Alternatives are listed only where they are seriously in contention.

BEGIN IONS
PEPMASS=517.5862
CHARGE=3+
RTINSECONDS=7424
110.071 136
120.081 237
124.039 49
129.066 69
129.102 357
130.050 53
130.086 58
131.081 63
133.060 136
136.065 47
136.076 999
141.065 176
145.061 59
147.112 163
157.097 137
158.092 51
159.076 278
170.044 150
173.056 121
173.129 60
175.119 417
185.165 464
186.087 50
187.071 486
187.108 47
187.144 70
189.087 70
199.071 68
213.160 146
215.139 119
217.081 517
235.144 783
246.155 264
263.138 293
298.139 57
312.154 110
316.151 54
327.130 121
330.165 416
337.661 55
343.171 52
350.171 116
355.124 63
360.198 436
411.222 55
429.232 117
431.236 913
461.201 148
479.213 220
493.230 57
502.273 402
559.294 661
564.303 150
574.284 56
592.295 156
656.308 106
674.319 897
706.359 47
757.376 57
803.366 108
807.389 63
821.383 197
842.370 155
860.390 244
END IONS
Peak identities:
175.119 → y1
246.155 → y2
360.198 → y3
431.236 → y4
502.273 → y5
559.294 → y6
674.319 → y7
337.661 → y7^2
803.366 → y8
860.390 → y9
263.138 → b2
350.171 → b3
479.213 → b4
592.295 → b5
158.092 → y1-17
343.171 → y3-17
842.370 → y9-18
461.201 → b4-18
574.284 → b5-18
235.144 → a2
564.303 → a5
129.066 → int. GA
129.102 → int. VG-28
145.061 → int. N(+0.98)G-28
157.097 → int. VG
159.076 → int. GE-28
173.056 → int. N(+0.98)G
185.165 → int. IV-28
186.087 → int. AN
187.071 → int. GE
187.108 → int. VS
189.087 → int. SE-28
199.071 → int. SE-18
213.160 → int. IV
217.081 → int. SE
298.139 → int. VSE-18
312.154 → int. SEI-18
316.151 → int. VSE
330.165 → int. SEI
429.232 → int. VSEI
136.076 → immonium Y
Likeliest peptide: YVSEIVGEN(+0.98)GAANAR (firm, 99%)
Error: -0.3 ppm; Share of listed intensity explained: 83%; Cleavages seen: 13 of 14; Source protein: Phosphotransferase (TRIADDRAFT_50939, B3S8Y6); Measured neutral mass: 1549.737 Da

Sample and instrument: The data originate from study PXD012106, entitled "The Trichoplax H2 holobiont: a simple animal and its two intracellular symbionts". Taxon: Trichoplax sp. H2. Sample conditions: material: whole animals. Enzyme used for proteolysis: trypsin. The mass spectrometer used was Q Exactive, with HCD as the fragmentation method.